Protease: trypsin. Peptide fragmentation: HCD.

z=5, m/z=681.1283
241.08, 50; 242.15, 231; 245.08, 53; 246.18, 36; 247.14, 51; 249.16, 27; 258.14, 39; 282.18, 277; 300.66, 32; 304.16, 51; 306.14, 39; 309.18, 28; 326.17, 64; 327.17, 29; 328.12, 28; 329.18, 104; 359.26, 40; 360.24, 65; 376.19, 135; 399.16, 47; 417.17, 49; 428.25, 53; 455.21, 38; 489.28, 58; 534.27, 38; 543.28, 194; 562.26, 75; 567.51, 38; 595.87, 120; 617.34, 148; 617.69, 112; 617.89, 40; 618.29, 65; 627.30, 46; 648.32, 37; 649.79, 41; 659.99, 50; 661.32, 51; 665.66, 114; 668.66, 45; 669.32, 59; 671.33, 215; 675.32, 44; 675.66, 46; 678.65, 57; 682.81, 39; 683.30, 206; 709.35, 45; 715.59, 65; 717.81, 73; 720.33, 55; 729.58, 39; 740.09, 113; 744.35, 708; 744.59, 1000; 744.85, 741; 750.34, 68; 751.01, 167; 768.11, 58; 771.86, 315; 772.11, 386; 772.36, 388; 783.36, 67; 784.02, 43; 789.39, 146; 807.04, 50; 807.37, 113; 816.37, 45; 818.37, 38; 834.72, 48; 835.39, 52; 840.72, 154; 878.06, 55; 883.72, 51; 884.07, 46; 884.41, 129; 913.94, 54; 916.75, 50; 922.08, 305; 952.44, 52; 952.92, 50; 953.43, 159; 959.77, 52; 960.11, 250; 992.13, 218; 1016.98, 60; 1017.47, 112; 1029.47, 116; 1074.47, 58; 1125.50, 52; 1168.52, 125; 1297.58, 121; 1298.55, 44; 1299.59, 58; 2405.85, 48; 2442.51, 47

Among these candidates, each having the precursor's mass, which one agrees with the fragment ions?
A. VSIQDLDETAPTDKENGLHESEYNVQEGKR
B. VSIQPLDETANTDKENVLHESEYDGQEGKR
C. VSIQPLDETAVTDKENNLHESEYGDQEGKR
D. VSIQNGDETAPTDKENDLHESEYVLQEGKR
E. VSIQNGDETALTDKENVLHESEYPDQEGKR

VSIQPLDETAVTDKENNLHESEYGDQEGKR, labeled C. Ion matches (b and y): 8 for A, 16 for B, 20 for C, 6 for D and 6 for E.

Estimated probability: 99%
Assigned peaks: b3-H2O+ (282.18) | y5-NH3++ (300.66) | y5++ (309.18) | internal PLD (326.17) | internal SIQ (329.18) | y3+ (360.24) | b4+ (428.25) | internal PLDE (455.21) | y4+ (489.28) | y5+ (617.34) | internal PLDETA (627.30) | y29^5 (661.32) | y12++ (717.81) | y19+++ (750.34) | y7-NH3+ (772.36) | y20+++ (783.36) | y7+ (789.39) | y21+++ (807.04) | y21+++ M+1 (807.37) | y22+++ (840.72) | y24+++ (922.08) | y8+ (952.44) | y16++ (952.92) | y25+++ (959.77) | y26+++ (992.13) | y17++ (1016.98) | y18++ (1074.47) | y10+ (1168.52) | y11+ (1297.58)